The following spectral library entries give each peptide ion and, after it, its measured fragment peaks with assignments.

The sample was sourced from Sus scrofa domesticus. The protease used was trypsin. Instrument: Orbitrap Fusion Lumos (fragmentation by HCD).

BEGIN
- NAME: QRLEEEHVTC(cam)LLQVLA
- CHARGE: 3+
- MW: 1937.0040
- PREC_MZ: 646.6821
| peak_mz | rel_int | Ion |
| ---: | ---: | ---: |
| 159.078 | 2 |  |
| 185.166 | 6 | internal VL-CO |
| 200.141 | 4 | internal QV-CO |
| 203.141 | 27 | y2 |
| 213.162 | 7 | internal VL |
| 228.136 | 2 | internal QV |
| 242.152 | 4 | internal LQ |
| 272.163 | 13 |  |
| 302.210 | 2 | y3 |
| 375.173 | 4 | internal TC(cam)L |
| 403.204 | 4 |  |
| 418.871 | 2 |  |
| 428.203 | 2 |  |
| 458.247 | 2 |  |
| 461.727 | 5 | b7^2+ |
| 488.257 | 2 | internal TC(cam)LL |
| 489.283 | 3 |  |
| 511.261 | 5 | b8^2+ |
| 516.236 | 2 |  |
| 534.246 | 3 |  |
| 546.304 | 23 |  |
| 561.785 | 7 | b9^2+ |
| 579.303 | 3 |  |
| 587.288 | 3 |  |
| 596.296 | 7 |  |
| 616.316 | 2 |  |
| 619.789 | 2 |  |
| 627.803 | 5 |  |
| 629.269 | 2 |  |
| 632.796 | 12 | b10-H2O^2+ |
| 641.801 | 53 | b10^2+ |
| 652.839 | 21 |  |
| 656.342 | 3 | b5 |
| 675.835 | 2 |  |
| 684.346 | 18 |  |
| 689.338 | 4 | b11-H2O^2+ |
| 689.834 | 6 | b11-NH3^2+ |
| 698.344 | 94 | b11^2+ |
| 732.880 | 2 |  |
| 740.889 | 12 |  |
| 745.881 | 4 | b12-H2O^2+ |
| 746.377 | 7 | b12-NH3^2+ |
| 754.393 | 2 |  |
| 754.886 | 69 | b12^2+ |
| 758.458 | 20 |  |
| 763.399 | 20 |  |
| 785.386 | 4 | b6 |
| 804.918 | 9 |  |
| 809.911 | 9 | b13-H2O^2+ |
| 810.408 | 16 | b13-NH3^2+ |
| 818.916 | 100 | b13^2+ |
| 846.447 | 3 |  |
| 854.451 | 4 |  |
| 859.444 | 2 | b14-H2O^2+ |
| 859.942 | 6 | b14-NH3^2+ |
| 868.452 | 22 | b14^2+ |
| 889.500 | 20 |  |
| 922.446 | 5 | b7 |
| 993.521 | 2 | a8 |
| 1020.541 | 12 |  |
| 1021.522 | 15 | b8 |
| 1122.565 | 4 | b9 |
| 1508.770 | 2 | b12 |
| 1509.767 | 2 | b12 13C |
END
P(correct): 0.99

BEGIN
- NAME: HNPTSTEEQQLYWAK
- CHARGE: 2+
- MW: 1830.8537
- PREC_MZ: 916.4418
| peak_mz | rel_int | Ion |
| ---: | ---: | ---: |
| 110.072 | 30 | H immonium |
| 129.103 | 13 | y1-H2O |
| 130.087 | 2 | y1-NH3 |
| 136.077 | 4 | Y immonium |
| 147.114 | 5 | y1 |
| 159.093 | 7 | W immonium |
| 207.089 | 22 |  |
| 212.105 | 3 | internal NP |
| 218.152 | 10 | y2 |
| 224.116 | 10 | a2 |
| 228.172 | 15 |  |
| 235.084 | 21 | b2-NH3 |
| 252.111 | 100 | b2 |
| 256.167 | 10 |  |
| 305.184 | 2 |  |
| 327.205 | 8 |  |
| 404.232 | 14 | y3 |
| 450.212 | 2 | b4 |
| 512.723 | 3 | b9^2+ |
| 516.234 | 2 | internal PTSTE |
| 567.297 | 10 | y4 |
| 576.754 | 5 | b10^2+ |
| 633.295 | 4 | b11^2+ |
| 645.278 | 2 | internal PTSTEE |
| 680.382 | 5 | y5 |
| 709.363 | 6 |  |
| 767.339 | 4 | b7 |
| 773.334 | 3 |  |
| 790.891 | 3 | y13^2+ |
| 808.442 | 4 | y6 |
| 822.448 | 2 |  |
| 848.411 | 2 |  |
| 896.381 | 4 | b8 |
| 901.395 | 6 |  |
| 907.933 | 3 | precursor-NH3^2+ |
| 936.501 | 5 | y7 |
| 985.478 | 2 |  |
| 986.485 | 2 |  |
| 997.465 | 2 |  |
| 1014.482 | 8 |  |
| 1024.443 | 4 | b9 |
| 1065.546 | 6 | y8 |
| 1135.597 | 3 |  |
| 1152.501 | 7 | b10 |
| 1160.525 | 2 |  |
| 1177.547 | 7 |  |
| 1194.588 | 4 | y9 |
| 1265.586 | 8 | b11 |
| 1295.637 | 5 | y10 |
| 1320.655 | 3 |  |
| 1363.628 | 3 |  |
| 1382.669 | 9 | y11 |
| 1400.672 | 2 |  |
| 1417.720 | 9 |  |
| 1428.650 | 10 | b12 |
| 1434.666 | 4 |  |
| 1483.717 | 4 | y12 |
| 1504.755 | 4 |  |
| 1562.754 | 3 | y13-H2O |
| 1563.760 | 3 | y13-H2O 13C |
| 1575.789 | 4 |  |
| 1580.771 | 59 | y13 |
| 1694.813 | 5 | y14 |
| 1705.779 | 5 |  |
END
P(correct): 0.99

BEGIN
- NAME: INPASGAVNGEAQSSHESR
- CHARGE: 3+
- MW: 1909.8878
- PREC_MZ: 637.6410
| peak_mz | rel_int | Ion |
| ---: | ---: | ---: |
| 110.072 | 39 | H immonium |
| 120.082 | 13 |  |
| 129.103 | 9 |  |
| 133.044 | 16 |  |
| 133.087 | 18 |  |
| 141.103 | 19 |  |
| 147.266 | 16 |  |
| 147.274 | 26 |  |
| 147.299 | 27 |  |
| 147.307 | 17 |  |
| 157.135 | 30 |  |
| 169.098 | 38 |  |
| 183.114 | 16 |  |
| 183.150 | 14 |  |
| 185.130 | 18 |  |
| 185.166 | 8 |  |
| 200.141 | 14 | a2 |
| 211.109 | 20 | b2-NH3 |
| 211.145 | 15 |  |
| 214.157 | 15 |  |
| 216.100 | 16 | internal ASG |
| 228.136 | 53 | b2 |
| 229.157 | 32 |  |
| 245.079 | 13 |  |
| 256.131 | 13 | internal PAS |
| 262.154 | 11 | y2 |
| 324.230 | 15 |  |
| 340.189 | 23 |  |
| 384.190 | 15 | internal PASGA |
| 391.197 | 8 | y3 |
| 453.274 | 16 |  |
| 480.270 | 8 |  |
| 488.263 | 18 |  |
| 509.294 | 30 |  |
| 544.247 | 15 | y10^2+ |
| 556.259 | 30 |  |
| 561.932 | 78 | y17^3+ |
| 562.263 | 100 | y17^3+ 13C |
| 601.268 | 18 | y11^2+ |
| 601.764 | 32 |  |
| 609.385 | 22 |  |
| 615.291 | 8 | y5 |
| 651.298 | 18 |  |
| 702.322 | 34 | y6 |
| 714.833 | 18 | y14^2+ |
| 749.840 | 16 | y15-NH3^2+ |
| 758.344 | 53 | y15^2+ |
| 758.843 | 76 | y15^2+ 13C |
| 793.870 | 20 | y16^2+ |
| 794.363 | 34 |  |
| 830.380 | 16 | y7 |
| 835.461 | 14 |  |
| 842.394 | 100 | y17^2+ |
| 855.355 | 22 |  |
| 881.450 | 17 | b10 |
| 901.414 | 25 | y8 |
| 905.407 | 23 |  |
| 916.375 | 14 |  |
| 962.430 | 15 |  |
| 1034.453 | 22 |  |
| 1087.477 | 25 | y10 |
| 1091.467 | 13 |  |
| 1201.526 | 27 | y11 |
| 1202.518 | 37 |  |
END
P(correct): 0.99

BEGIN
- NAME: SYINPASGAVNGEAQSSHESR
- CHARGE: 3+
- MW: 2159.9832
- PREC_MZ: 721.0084
| peak_mz | rel_int | Ion |
| ---: | ---: | ---: |
| 136.077 | 7 | Y immonium |
| 141.103 | 6 | internal PA-CO |
| 169.098 | 9 | internal PA |
| 200.141 | 5 | internal IN-CO |
| 212.104 | 10 | internal NP |
| 216.100 | 8 | internal QS |
| 223.109 | 77 | a2 |
| 228.136 | 22 | internal IN |
| 251.104 | 70 | b2 |
| 256.131 | 8 | internal PAS |
| 262.153 | 12 | y2 |
| 266.115 | 4 |  |
| 283.142 | 5 | internal NPA |
| 356.195 | 4 |  |
| 364.189 | 20 | b3 |
| 384.190 | 16 | internal PASGA |
| 391.197 | 10 | y3 |
| 433.211 | 7 |  |
| 451.213 | 5 | y8^2+ |
| 455.264 | 5 |  |
| 478.232 | 8 | b4 |
| 481.207 | 5 |  |
| 483.259 | 13 | internal PASGAV |
| 498.235 | 6 |  |
| 528.257 | 8 | y4 |
| 544.245 | 7 | y10^2+ |
| 561.931 | 12 |  |
| 562.262 | 24 |  |
| 597.304 | 5 |  |
| 598.289 | 5 |  |
| 601.267 | 6 | y11^2+ |
| 601.761 | 18 |  |
| 615.288 | 10 | y5 |
| 651.295 | 11 |  |
| 686.817 | 5 |  |
| 702.322 | 21 | y6 |
| 714.831 | 8 | y14^2+ |
| 715.328 | 15 | precursor-NH3^3+ |
| 749.836 | 6 | y15-NH3^2+ |
| 758.348 | 18 | y15^2+ |
| 758.845 | 28 | y15^2+ 13C |
| 793.868 | 9 | y16^2+ |
| 794.364 | 14 | y16^2+ 13C |
| 830.381 | 14 | y7 |
| 833.389 | 6 | y17-H2O^2+ |
| 833.884 | 16 | y17-NH3^2+ |
| 842.394 | 58 | y17^2+ |
| 842.891 | 100 | y17^2+ 13C |
| 891.403 | 6 |  |
| 899.416 | 11 | y18^2+ |
| 899.914 | 16 | y18^2+ 13C |
| 901.419 | 24 | y8 |
| 1030.463 | 8 | y9 |
| 1087.484 | 34 | y10 |
| 1184.502 | 7 | y11-NH3 |
| 1201.527 | 26 | y11 |
| 1202.516 | 57 |  |
| 1300.596 | 10 | y12 |
| 1301.588 | 16 |  |
| 1372.626 | 5 |  |
| 1428.653 | 7 | y14 |
| 1429.651 | 9 | y14 13C |
| 1515.690 | 7 | y15 |
| 1516.681 | 11 | y15 13C |
END
P(correct): 0.99